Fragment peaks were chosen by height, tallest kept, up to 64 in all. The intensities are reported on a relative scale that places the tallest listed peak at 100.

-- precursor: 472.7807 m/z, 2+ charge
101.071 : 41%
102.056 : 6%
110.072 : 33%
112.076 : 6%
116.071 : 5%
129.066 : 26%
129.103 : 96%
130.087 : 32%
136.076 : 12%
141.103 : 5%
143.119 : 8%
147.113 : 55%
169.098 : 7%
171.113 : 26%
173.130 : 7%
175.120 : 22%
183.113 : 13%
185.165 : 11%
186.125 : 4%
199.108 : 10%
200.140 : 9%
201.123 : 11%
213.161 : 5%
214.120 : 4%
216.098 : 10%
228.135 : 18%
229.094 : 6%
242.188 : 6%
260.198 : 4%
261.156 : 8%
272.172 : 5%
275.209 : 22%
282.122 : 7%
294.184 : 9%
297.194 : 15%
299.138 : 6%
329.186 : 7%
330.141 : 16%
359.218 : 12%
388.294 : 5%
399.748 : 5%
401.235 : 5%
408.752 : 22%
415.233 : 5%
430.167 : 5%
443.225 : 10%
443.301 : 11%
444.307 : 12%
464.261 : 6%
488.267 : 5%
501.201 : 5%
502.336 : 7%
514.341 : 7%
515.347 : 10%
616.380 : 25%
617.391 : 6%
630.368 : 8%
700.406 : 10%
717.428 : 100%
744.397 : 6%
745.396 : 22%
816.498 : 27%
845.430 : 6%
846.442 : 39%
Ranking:
1. GAVTNNLKK (prob. 0.99)
Theoretical neutral mass: 943.5451 Da | Precursor mass error: +1.9 ppm | Matched intensity: 65% | Bonds covered: 7 of 8 | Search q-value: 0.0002 | From protein: Acetyl-CoA hydrolase (A0A8R2AN42)
Annotation:
101.071 : 41% a2
102.056 : 6% unassigned
110.072 : 33% unassigned
112.076 : 6% unassigned
116.071 : 5% unassigned
129.066 : 26% b2
129.103 : 96% y1-18
130.087 : 32% y1-17
136.076 : 12% unassigned
141.103 : 5% unassigned
143.119 : 8% int(AV-28)
147.113 : 55% y1
169.098 : 7% unassigned
171.113 : 26% int(AV)
173.130 : 7% int(VT-28)
175.120 : 22% unassigned
183.113 : 13% int(VT-18)
185.165 : 11% unassigned
186.125 : 4% unassigned
199.108 : 10% unassigned
200.140 : 9% a3
201.123 : 11% int(VT)
213.161 : 5% unassigned
214.120 : 4% unassigned
216.098 : 10% int(TN)
228.135 : 18% b3
229.094 : 6% int(NN)
242.188 : 6% int(LK)
260.198 : 4% unassigned
261.156 : 8% unassigned
272.172 : 5% unassigned
275.209 : 22% y2
282.122 : 7% unassigned
294.184 : 9% unassigned
297.194 : 15% unassigned
299.138 : 6% unassigned
329.186 : 7% b4
330.141 : 16% int(TNN)
359.218 : 12% y6^2+
388.294 : 5% y3
399.748 : 5% y7-18^2+
401.235 : 5% unassigned
408.752 : 22% y7^2+
415.233 : 5% a5
430.167 : 5% unassigned
443.225 : 10% b5
443.301 : 11% unassigned
444.307 : 12% unassigned
464.261 : 6% unassigned
488.267 : 5% unassigned
501.201 : 5% unassigned
502.336 : 7% y4
514.341 : 7% unassigned
515.347 : 10% unassigned
616.380 : 25% y5
617.391 : 6% unassigned
630.368 : 8% unassigned
700.406 : 10% y6-17
717.428 : 100% y6
744.397 : 6% unassigned
745.396 : 22% unassigned
816.498 : 27% y7
845.430 : 6% unassigned
846.442 : 39% unassigned

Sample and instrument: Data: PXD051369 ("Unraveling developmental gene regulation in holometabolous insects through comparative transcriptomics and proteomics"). This one is from Bombyx mori. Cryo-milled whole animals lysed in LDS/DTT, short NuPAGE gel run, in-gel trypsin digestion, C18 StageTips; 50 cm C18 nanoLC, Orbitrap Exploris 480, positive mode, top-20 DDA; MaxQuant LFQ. The sample: material: whole animal; time: pupa, day 3 post-pupation; stage: pupa. Digestion protease: trypsin. The peptide ions were fragmented by HCD; the mass spectrometer was Orbitrap Exploris 480.